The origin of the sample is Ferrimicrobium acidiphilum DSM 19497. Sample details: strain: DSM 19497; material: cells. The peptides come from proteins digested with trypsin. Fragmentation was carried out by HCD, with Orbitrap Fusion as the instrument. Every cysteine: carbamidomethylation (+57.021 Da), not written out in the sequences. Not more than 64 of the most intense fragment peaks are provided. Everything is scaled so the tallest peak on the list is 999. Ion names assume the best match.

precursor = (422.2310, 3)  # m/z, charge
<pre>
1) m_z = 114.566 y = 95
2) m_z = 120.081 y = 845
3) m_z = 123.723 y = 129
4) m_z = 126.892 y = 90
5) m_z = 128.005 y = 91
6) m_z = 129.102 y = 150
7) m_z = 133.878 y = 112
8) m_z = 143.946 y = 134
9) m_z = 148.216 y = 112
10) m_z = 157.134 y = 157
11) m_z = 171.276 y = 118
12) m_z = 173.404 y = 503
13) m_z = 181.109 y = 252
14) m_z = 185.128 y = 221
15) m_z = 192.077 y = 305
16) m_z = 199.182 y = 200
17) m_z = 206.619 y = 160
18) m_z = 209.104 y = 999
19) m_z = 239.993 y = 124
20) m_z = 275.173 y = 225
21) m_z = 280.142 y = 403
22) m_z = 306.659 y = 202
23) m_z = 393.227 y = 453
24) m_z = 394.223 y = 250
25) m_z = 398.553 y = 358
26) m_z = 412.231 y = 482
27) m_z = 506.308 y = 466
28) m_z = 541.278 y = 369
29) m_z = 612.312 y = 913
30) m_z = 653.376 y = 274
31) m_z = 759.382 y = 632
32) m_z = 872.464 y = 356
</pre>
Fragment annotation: 120.08 is imm. F; 129.10 is y1-H2O; 157.13 is internal AL-CO; 181.11 is a2; 185.13 is internal AL; 206.62 is y4²⁺; 209.10 is b2; 275.17 is y3; 280.14 is b3; 306.66 is y6²⁺; 393.23 is b4; 394.22 is y4-H2O; 398.55 is y11³⁺; 412.23 is y4; 506.31 is b5; 541.28 is y5; 612.31 is y6; 653.38 is b6; 759.38 is y7; 872.46 is y8
Leading candidate: AHALLFAEHGAK
Probability: 0.99
Elemental formula: C58H89N17O15
Monoisotopic mass: 1263.6724 Da
Precursor mass error: -1.0 ppm
Intensity explained: 80%
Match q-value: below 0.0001
Taxon: Ferrimicrobium acidiphilum
Precursor neutral mass: 1263.671 Da
Stretches of unproven order: G10-K12